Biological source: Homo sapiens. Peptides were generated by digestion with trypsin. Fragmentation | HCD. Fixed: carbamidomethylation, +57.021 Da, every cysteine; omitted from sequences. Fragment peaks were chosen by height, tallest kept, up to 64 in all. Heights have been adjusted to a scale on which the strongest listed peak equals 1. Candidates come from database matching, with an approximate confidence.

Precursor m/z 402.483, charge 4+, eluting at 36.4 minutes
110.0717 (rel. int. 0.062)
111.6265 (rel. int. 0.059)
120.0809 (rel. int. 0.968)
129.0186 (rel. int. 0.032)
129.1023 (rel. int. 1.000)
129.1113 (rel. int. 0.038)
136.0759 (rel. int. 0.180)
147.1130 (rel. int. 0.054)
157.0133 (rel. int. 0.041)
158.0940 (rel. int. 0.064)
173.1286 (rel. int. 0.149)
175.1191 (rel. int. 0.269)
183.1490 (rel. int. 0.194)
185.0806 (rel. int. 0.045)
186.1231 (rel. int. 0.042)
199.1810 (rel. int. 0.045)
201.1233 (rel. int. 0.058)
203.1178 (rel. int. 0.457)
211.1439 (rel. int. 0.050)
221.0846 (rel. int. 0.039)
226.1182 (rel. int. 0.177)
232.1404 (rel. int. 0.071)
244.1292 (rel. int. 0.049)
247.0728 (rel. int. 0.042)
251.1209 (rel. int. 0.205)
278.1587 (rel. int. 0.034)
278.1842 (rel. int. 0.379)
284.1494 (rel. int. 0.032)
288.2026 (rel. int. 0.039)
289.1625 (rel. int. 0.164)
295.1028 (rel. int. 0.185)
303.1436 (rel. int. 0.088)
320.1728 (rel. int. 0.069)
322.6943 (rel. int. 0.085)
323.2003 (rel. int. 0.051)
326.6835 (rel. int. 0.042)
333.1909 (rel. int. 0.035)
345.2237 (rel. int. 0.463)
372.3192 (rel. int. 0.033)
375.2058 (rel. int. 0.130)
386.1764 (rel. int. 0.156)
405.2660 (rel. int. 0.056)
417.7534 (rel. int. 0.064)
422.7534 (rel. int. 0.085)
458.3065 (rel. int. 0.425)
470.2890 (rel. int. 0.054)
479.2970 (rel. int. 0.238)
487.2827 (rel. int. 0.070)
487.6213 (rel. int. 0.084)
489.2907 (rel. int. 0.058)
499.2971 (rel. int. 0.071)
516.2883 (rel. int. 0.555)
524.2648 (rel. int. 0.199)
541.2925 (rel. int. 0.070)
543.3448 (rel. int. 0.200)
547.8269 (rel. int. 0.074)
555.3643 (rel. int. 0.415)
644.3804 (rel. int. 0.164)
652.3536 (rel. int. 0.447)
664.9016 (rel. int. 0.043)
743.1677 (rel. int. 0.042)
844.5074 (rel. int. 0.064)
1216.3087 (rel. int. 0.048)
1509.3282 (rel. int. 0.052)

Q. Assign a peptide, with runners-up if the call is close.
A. FMDKKLSLKLNGGR [99%]

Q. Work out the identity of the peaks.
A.
120.08	immonium F
516.29	y5
175.12	y1
479.30	y9++
251.12	a2
543.34	y10++
644.38	y6
289.16	y3
386.18	y4-NH3
322.69	y6++
422.75	y8++
487.62	y13+++ M+1
232.14	y2
487.28	y13+++
844.51	y8
158.09	y1-NH3
405.27	y11+++
470.29	y9-H2O++
664.90	y12++
284.15	b7+++

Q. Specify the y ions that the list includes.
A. y1, y2, y3, y5, y6, y8, y9, y10, y11, y12 and y13.

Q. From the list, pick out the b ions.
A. b7.

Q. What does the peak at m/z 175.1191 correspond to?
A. The ion y1 gives the peak at m/z 175.1191; it corresponds to the last residue (R), charge 1+.

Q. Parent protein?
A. Small nuclear ribonucleoprotein G (SNRPG, P62308), residues 12 to 25.